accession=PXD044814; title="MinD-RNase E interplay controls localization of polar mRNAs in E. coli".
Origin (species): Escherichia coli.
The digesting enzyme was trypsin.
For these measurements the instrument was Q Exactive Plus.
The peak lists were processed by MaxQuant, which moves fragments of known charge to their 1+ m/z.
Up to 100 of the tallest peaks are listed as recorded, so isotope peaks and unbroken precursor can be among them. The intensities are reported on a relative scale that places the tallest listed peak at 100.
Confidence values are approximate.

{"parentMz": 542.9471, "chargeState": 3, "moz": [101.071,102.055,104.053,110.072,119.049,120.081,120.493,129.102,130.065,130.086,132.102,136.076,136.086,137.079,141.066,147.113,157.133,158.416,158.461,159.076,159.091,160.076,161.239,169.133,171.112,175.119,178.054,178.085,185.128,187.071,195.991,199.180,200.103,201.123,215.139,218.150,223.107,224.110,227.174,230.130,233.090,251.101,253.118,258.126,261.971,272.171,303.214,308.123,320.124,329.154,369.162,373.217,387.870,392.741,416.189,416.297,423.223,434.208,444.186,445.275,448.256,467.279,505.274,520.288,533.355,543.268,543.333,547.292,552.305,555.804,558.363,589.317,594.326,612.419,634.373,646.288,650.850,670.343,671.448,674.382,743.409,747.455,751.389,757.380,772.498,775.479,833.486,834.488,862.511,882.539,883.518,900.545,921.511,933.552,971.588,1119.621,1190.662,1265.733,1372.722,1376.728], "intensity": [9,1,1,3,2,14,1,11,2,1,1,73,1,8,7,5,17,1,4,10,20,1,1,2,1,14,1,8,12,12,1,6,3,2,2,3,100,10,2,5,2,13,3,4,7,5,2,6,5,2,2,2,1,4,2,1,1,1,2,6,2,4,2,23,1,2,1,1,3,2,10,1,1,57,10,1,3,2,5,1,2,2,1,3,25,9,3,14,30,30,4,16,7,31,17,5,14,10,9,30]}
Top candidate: SYGEAWASYPVLKR
Probability: 0.99
PTMs: none
Formula: C76H111N19O21
From protein: 3-demethoxyubiquinol 3-hydroxylase (ubiF, P75728)
Organism: Escherichia coli
Order taken from the database: S1-Y2, P10-V11
Labelled peaks: 223.107 -> a2, 136.076 -> immonium Y, 612.419 -> y5, 933.552 -> y8, 862.511 -> y7, 1376.728 -> y12, 159.091 -> immonium W, 1190.662 -> y10, 175.119 -> y1, 251.101 -> b2, 187.071 -> internal-GE, 159.076 -> internal-AS, 224.110 -> a2 iso1, 775.479 -> y6, 137.079 -> immonium Y iso1, 141.066 -> internal-AS-H2O, 308.123 -> b3, 1119.621 -> y9, 467.279 -> y8++, 444.186 -> internal-GEAW, 416.189 -> internal-AWAS, 233.090 -> b2-H2O, 303.214 -> y2, 416.297 -> y3, 102.055 -> immonium E